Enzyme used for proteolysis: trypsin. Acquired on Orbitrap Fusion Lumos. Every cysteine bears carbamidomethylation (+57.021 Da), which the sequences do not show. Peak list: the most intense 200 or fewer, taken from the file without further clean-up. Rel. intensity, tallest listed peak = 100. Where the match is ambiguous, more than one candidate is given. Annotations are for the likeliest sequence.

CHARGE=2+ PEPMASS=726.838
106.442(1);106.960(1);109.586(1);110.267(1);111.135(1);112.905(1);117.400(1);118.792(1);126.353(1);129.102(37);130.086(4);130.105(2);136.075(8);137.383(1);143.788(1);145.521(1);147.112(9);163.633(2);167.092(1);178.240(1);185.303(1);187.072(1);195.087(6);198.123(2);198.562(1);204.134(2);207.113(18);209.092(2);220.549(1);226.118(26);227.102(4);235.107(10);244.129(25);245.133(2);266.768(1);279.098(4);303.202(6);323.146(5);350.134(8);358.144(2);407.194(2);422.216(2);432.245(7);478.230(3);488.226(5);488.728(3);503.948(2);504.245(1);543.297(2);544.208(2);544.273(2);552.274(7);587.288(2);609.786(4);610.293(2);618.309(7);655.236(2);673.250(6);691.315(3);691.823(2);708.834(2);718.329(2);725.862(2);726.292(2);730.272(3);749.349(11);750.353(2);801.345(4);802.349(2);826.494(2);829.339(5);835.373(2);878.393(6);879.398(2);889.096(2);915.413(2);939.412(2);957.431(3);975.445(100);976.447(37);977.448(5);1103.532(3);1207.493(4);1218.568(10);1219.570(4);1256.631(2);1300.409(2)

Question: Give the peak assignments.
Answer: 147.112 = y1, 303.202 = y3, 432.245 = y4, 618.309 = y6, 749.349 = y7, 878.393 = y8, 975.445 = y9, 488.226 = y9²⁺, 1103.532 = y10, 552.274 = y10²⁺, 1218.568 = y11, 609.786 = y11²⁺, 691.315 = y12²⁺, 235.107 = b2, 350.134 = b3, 478.230 = b4, 835.373 = b7, 1207.493 = b11, 129.102 = y1-H2O, 130.086 = y1-NH3, 957.431 = y9-H2O, 207.113 = a2, 718.329 = p-NH3²⁺, 187.072 = int. GE, 209.092 = int. PE-H2O, 227.102 = int. PE, 244.129 = int. DK, 279.098 = int. YD, 358.144 = int. PEM, 407.194 = int. YDK, 504.245 = int. YDKP, 544.208 = int. PEMGE, 673.250 = int. PEMGEE, 136.075 = imm. Y, 130.105 = y1-H2O 13C, 245.133 = int. DK 13C, 488.728 = y9²⁺ 13C, 610.293 = y11²⁺ 13C, 691.823 = y12²⁺ 13C, 750.353 = y7 13C, 879.398 = y8 13C, 976.447 = y9 13C, 977.448 = y9 13C2, 1219.570 = y11 13C

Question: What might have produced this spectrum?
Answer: {"AYDKPEMGEEGVK": 0.99}

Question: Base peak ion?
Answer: m/z 975.445, ion y9, the last 9 residues (PEMGEEGVK), charge 1+.

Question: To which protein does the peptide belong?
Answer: Fibronectin type-III domain-containing protein (CUB97_04805, A0A2M8M8V0), residues 324 to 336 (shared; other genes: 11).